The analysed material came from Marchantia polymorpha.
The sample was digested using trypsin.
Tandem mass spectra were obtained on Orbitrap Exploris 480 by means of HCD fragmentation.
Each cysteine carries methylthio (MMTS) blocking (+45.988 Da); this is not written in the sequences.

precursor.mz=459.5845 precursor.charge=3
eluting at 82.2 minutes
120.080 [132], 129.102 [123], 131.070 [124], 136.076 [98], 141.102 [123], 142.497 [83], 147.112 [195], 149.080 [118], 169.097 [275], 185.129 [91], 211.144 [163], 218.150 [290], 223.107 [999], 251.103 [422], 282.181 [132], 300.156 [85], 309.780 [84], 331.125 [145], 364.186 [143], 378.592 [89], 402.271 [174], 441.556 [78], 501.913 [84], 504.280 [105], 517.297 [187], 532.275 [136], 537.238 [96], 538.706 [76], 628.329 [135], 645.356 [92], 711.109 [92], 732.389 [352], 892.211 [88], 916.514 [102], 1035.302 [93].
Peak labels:
mz,ion
147.112,y1
218.150,y2
402.271,y4
517.297,y5
916.514,y9
251.103,b2
364.186,b3
532.275,b5
645.356,b6
732.389,b7
129.102,y1-H2O
628.329,y6-NH3
223.107,a2
504.280,a5
141.102,internal PA-CO
169.097,internal PA
185.129,internal AL
211.144,internal LP
282.181,internal LPA
300.156,internal DAL
331.125,internal SQD
136.076,Imm-Y
Putative peptide: SYLPALSQDALAK (0.99)
Modified residues: none
Calculated mass: 1375.7347 Da
Precursor mass error: -2.2 ppm
Backbone bonds with an ion: 10 of 12
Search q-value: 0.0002
Residues whose order the peaks leave open: S1-Y2, A10-L11